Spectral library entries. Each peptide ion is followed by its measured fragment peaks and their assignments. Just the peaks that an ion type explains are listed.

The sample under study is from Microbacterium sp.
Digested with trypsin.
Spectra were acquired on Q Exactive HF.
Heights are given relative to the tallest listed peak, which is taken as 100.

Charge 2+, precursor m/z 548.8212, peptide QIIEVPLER
<peaks>
<p m="86.097" h="100.0"/> <imm L/I>
<p m="214.155" h="20.2"/> <a2+>
<p m="514.292" h="45.5"/> <y4+>
<p m="613.372" h="21.8"/> <y5+>
<p m="742.403" h="16.6"/> <y6+>
<p m="855.483" h="58.1"/> <y7+>
</peaks>
ID confidence: 0.99

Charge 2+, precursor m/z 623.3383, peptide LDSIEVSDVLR
<peaks>
<p m="86.097" h="51.7"/> <imm L/I>
<p m="175.119" h="27.9"/> <y1+>
<p m="201.123" h="32.2"/> <a2+>
<p m="229.118" h="48.6"/> <b2+>
<p m="298.139" h="35.9"/> <b3-H2O+>
<p m="316.149" h="19.7"/> <b3+>
<p m="387.271" h="10.9"/> <y3+>
<p m="589.330" h="45.3"/> <y5+>
<p m="688.397" h="64.1"/> <y6+>
<p m="817.439" h="100.0"/> <y7+>
<p m="1017.555" h="19.1"/> <y9+>
</peaks>
ID confidence: 0.99

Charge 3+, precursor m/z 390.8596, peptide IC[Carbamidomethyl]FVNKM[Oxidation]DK
<peaks>
<p m="84.081" h="12.2"/> <imm K-NH3>
<p m="86.097" h="100.0"/> <imm L/I>
<p m="120.081" h="16.8"/> <imm F>
<p m="129.102" h="22.5"/> <y1-H2O+>
<p m="130.086" h="4.8"/> <y1-NH3+>
<p m="133.043" h="11.0"/> <imm C(cam)>
<p m="147.113" h="11.1"/> <y1+>
<p m="274.121" h="3.4"/> <b2+>
<p m="409.174" h="5.2"/> <y3+>
<p m="686.382" h="5.0"/> <y6-CH4SO+>
<p m="750.384" h="7.0"/> <y6+>
</peaks>
ID confidence: 0.98